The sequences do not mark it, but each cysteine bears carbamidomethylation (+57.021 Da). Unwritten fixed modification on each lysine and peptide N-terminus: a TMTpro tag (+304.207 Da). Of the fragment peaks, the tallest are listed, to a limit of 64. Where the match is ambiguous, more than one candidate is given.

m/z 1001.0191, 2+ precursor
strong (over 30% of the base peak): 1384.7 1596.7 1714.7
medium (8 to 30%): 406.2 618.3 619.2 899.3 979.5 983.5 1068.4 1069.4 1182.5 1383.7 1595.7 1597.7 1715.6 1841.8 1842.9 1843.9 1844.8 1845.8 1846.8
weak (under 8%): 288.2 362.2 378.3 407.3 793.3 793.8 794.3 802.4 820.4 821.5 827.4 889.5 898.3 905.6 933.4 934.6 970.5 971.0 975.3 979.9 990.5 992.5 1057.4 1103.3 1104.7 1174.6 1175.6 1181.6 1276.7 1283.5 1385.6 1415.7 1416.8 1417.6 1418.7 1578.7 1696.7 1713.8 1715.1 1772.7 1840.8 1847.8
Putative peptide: TPDTTLGLATCYDLR (confidence 99%)
Molecular formula: C80[13C]7H142N20[15N]2O29S | Precursor mass error: +1.4 ppm | Matched intensity: 24% | From protein: N-formylglutamate deformylase (KY5_4140, A0A291QC61) | Protein positions: 139-153 | Taxon: Streptomyces formicae | Observed mass: 2000.024 Da
Assignments: y2 at 288.2, a1 at 378.3, b1 at 406.2, b1 iso1 at 407.3, b3 at 618.3, b3 iso1 at 619.2, b5-H2O at 802.4, b5 at 820.4, y6 at 827.4, y7 at 898.3, a6 at 905.6, b6 at 933.4, b7 at 990.5, y9 at 1068.4, b9 at 1174.6, y10 at 1181.6, y12 at 1383.7, y14-NH3 at 1578.7, y14 at 1595.7, b13-NH3 at 1696.7, b13 at 1713.8

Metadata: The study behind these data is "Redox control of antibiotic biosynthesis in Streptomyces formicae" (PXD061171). The sample comes from Streptomyces formicae. The sample: material: whole-cell biomass; medium: SFM agar; time: 5 days growth. Proteolysis: trypsin. Acquisition details: instrument Orbitrap Eclipse, fragmentation CID. The fragment scans are low resolution (about ±0.5 m/z).